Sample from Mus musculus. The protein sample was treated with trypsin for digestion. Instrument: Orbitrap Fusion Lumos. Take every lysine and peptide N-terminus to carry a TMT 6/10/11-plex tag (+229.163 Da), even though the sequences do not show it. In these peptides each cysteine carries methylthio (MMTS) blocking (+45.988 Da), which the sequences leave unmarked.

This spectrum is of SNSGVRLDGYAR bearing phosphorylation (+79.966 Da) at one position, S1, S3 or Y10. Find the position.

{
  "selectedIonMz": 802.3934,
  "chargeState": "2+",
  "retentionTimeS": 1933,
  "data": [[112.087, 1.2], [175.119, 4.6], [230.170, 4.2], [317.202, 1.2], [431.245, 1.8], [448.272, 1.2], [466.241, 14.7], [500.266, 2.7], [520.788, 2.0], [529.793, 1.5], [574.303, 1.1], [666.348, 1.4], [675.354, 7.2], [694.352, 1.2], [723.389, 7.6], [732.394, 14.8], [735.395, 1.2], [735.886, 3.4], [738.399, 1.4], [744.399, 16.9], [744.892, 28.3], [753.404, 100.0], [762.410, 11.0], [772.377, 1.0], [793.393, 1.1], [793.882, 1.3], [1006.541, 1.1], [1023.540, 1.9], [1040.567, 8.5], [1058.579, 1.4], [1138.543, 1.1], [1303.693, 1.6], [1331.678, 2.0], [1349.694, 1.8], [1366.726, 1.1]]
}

The answer is S3, corresponding to SNS[Phospho]GVRLDGYAR. Localization to S3 is in line with b(1) at 317.202 and b(2) at 431.245; localization to S1 is not. Localization to S3 is in line with y(4) at 466.241, y(6) at 694.352 and b(8) at 1138.543; localization to Y10 is not.

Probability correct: 99%
Ions assigned:
ion	m/z
y(1)	175.119
y(4)	466.241
y(6)	694.352
y(9)	1006.541
b(1)	317.202
b(2)	431.245
b(8)	1138.543
b(3)-H3PO4	500.266
b(8)-H3PO4	1040.567
b(8)-H3PO4++	520.788
b(11)-H3PO4++	666.348
parent-H3PO4++	753.404
parent-H2O++	793.393
parent-NH3++	793.882
imm R-NH3	112.087
cleaved tag	230.170